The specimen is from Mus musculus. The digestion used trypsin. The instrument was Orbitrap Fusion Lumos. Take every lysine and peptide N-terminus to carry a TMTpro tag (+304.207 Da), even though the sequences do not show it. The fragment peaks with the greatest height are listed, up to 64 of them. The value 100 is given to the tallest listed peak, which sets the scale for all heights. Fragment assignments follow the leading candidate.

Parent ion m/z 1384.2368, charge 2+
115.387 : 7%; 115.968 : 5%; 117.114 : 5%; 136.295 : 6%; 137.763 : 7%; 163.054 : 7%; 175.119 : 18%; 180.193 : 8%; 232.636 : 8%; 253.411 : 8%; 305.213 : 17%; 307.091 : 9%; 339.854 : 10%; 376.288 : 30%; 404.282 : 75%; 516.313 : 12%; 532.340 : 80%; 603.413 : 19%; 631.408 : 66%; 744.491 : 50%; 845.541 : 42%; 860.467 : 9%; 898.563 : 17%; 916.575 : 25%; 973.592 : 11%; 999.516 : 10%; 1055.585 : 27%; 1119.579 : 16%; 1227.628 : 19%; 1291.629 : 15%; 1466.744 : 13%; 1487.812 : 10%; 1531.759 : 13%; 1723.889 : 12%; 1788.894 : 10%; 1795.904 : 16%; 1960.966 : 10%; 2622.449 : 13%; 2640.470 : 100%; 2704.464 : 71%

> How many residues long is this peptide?
Peptide length = 23 residues.

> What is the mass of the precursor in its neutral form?
(m/z − 1.00728) × 2 = 2766.459 Da.

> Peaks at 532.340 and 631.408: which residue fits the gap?
The two peaks differ by 99.068; this matches valine (V), residue mass 99.068.

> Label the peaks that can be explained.
y1 +R 175.119; y4 +LVE 516.313; y9 1119.579; y11 +GD 1291.629; b1 +V 404.282; b2 +Q 532.340; b3 +V 631.408; b4 +L 744.491; b5 +T 845.541; b6 +A 916.575; b7 +G 973.592; y9-CH4SO 1055.585; y11-CH4SO 1227.628; b6-H2O 898.563; a1 376.288; a3 603.413; tag ion 305.213

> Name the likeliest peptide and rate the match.
VQVLTAGSLM(ox)GVGDM(ox)ISQQLVER
Posterior probability: 0.99

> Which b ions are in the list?
b1, b2, b3, b4, b5, b6 and b7.